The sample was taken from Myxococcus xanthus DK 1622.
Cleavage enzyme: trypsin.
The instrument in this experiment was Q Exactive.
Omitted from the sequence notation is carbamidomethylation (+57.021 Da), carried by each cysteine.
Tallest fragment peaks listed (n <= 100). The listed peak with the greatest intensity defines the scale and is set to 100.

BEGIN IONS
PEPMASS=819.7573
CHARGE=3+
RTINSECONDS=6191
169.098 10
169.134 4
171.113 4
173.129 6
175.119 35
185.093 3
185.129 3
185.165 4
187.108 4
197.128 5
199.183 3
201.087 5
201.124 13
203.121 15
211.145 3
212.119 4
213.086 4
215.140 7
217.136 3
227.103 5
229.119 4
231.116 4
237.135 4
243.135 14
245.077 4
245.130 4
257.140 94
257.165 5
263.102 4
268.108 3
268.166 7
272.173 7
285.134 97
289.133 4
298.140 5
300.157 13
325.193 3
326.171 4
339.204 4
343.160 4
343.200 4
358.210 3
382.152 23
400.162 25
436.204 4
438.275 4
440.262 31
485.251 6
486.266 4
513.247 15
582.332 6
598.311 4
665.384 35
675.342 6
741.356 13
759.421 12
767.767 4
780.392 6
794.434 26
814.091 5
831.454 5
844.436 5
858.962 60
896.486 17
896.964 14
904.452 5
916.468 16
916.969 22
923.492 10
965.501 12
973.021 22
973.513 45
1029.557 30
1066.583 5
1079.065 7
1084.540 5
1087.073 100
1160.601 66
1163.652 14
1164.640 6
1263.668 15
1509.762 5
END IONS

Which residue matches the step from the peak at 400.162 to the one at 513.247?
A residue mass of 113.084, that of leucine or isoleucine (L/I), matches the observed gap of 113.085.

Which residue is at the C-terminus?
Residue: arginine (R).

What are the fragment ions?
y19²⁺ = 1087.073; b2 = 285.134; a2 = 257.140; y20²⁺ = 1160.601; y15²⁺ = 858.962; y1 = 175.119; y5 = 665.384; internal-RPVS = 440.262; y18²⁺ = 1029.557; y14²⁺ = 794.434; b3 = 400.162; b3-H2O = 382.152; y17²⁺ = 973.021; y16²⁺ M+1 = 916.969; y16²⁺ = 916.468; y11 = 1263.668; b4 = 513.247; b16²⁺ = 896.964; b6 = 741.356; internal-SL = 201.124; internal-AP = 169.098; internal-SL-CO = 173.129; a4 = 485.251; y6 = 780.392; internal-EAP = 298.140; internal-PV = 197.128; internal-EA = 201.087; parent-NH3³⁺ = 814.091; internal-DI = 229.119; internal-FD = 263.102; internal-VS = 187.108; y3-NH3 = 436.204; internal-PV-CO = 169.134; y2-NH3 = 289.133; internal-DE = 245.077

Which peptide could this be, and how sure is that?
HFDILDEAPRPVSSLDVLFMR (confident, 99%)

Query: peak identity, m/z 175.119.
Assignment for m/z 175.119: y1, i.e. the last residue (R), charge 1+.

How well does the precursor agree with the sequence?
m/z (calc) = 819.7580; error = -0.9 ppm.